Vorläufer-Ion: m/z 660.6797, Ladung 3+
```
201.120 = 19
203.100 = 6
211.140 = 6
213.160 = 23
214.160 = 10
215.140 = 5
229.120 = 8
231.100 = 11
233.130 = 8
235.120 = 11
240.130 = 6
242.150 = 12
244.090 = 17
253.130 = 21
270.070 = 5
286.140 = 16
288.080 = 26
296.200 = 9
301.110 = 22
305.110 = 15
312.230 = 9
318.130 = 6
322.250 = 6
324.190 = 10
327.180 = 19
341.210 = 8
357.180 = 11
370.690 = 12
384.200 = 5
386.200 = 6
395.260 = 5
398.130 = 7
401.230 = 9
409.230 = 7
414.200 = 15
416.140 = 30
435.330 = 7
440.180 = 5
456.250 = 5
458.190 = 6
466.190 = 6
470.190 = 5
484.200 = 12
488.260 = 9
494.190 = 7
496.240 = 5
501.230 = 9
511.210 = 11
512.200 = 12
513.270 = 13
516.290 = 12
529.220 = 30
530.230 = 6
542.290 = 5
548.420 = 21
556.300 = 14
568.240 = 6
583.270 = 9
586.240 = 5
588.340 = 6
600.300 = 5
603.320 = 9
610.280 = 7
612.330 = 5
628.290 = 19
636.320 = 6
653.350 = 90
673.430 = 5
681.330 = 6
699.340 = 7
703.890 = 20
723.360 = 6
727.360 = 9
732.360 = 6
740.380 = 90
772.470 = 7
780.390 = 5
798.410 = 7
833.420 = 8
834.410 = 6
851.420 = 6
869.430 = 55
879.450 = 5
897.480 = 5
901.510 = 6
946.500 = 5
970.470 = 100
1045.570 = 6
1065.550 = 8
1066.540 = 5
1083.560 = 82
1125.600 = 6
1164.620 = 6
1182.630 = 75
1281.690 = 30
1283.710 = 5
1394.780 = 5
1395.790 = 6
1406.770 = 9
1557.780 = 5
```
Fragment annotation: 213.16 is internal LV, 215.14 is internal LT, 229.12 is internal LD, 231.10 is internal TE, 235.12 is y2-H2O, 242.15 is internal QL, 253.13 is y2, 286.14 is b3, 312.23 is internal LVV, 318.13 is internal TES, 327.18 is y5(2+), 357.18 is internal DQL, 370.69 is y6(2+), 401.23 is internal PFR, 409.23 is y3, 414.20 is internal GDQL, 416.14 is internal DGDQ, 440.18 is b5-H2O, 458.19 is b5, 488.26 is internal SPFR, 542.29 is y9(2+), 556.30 is y4, 568.24 is b6-H2O, 586.24 is b6, 636.32 is y5-NH3, 653.35 is y5, 681.33 is b7-H2O, 699.34 is b7, 723.36 is y6-NH3, 740.38 is y6, 780.39 is b8-H2O, 798.41 is b8, 851.42 is y7-H2O, 869.43 is y7, 879.45 is b9-H2O, 897.48 is b9, 970.47 is y8, 1065.55 is y9-H2O, 1066.54 is y9-NH3, 1083.56 is y9, 1164.62 is y10-H2O, 1182.63 is y10, 1281.69 is y11, 1394.78 is y12, 1395.79 is y12 isotope
ID: GLDGDQLVVLTESPFRPH, 0.99
Mods: none; Calculated monoisotopic mass: 1979.0112 Da; Precursor error: +3.0 ppm; Protein: GDH/6PGL endoplasmic bifunctional protein (H6pd, A6IUC4); Organism: Rattus norvegicus; Observed mass: 1979.017 Da

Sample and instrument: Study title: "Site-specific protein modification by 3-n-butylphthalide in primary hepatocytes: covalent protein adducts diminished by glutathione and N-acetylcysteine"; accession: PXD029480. Species sampled: Rattus norvegicus. Peptides were produced with trypsin as the protease. Mass spectrometer used: Q Exactive HF-X.